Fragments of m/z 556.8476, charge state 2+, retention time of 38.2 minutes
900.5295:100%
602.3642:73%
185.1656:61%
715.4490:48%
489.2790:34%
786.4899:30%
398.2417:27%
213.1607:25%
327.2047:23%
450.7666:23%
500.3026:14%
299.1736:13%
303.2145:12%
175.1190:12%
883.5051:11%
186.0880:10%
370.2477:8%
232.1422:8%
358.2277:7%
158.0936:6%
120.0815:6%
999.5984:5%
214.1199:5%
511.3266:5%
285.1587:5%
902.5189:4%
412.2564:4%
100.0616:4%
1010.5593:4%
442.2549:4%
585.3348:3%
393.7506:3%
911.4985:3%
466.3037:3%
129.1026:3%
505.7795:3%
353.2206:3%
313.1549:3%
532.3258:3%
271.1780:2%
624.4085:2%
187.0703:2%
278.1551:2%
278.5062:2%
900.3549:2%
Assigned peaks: {"y1-NH3": 158.0936, "y1": 175.1190, "a2": 185.1656, "internal NA": 186.0880, "internal GE": 187.0703, "b2": 213.1607, "internal VN": 214.1199, "internal VNA": 285.1587, "internal NAI": 299.1736, "y2": 303.2145, "b3": 327.2047, "y6²⁺": 358.2277, "a4": 370.2477, "y7²⁺": 393.7506, "b4": 398.2417, "internal NAII": 412.2564, "y8-NH3²⁺": 442.2549, "y8²⁺": 450.7666, "y4": 489.2790, "y9²⁺": 500.3026, "b5": 511.3266, "y5-NH3": 585.3348, "y5": 602.3642, "b6": 624.4085, "y6": 715.4490, "y7": 786.4899, "y8-NH3": 883.5051, "y8": 900.5295, "y9": 999.5984}
Candidate sequences:
1. LVNAIIGEKR [99%]
Molecular formula: C49H89N15O14; Error: +8.4 ppm; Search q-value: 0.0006; Source protein: sulfate adenylyltransferase (SAMN02745219_03055, A0A1M6L4S9); Protein positions: 227-236; Observed mass: 1111.681 Da

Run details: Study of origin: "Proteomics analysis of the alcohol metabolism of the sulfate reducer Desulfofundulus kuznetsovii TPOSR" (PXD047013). The analysed material came from Desulfofundulus sp. TPOSR. Experimental condition: strain: TPOSR (DSM 110707); genome: GCF_011393055.1; material: cells; treatment: lactate (20 mM) as electron donor; time: mid-exponential phase. The proteins underwent trypsin digestion. Instrument and fragmentation method: Orbitrap Exploris 480, HCD.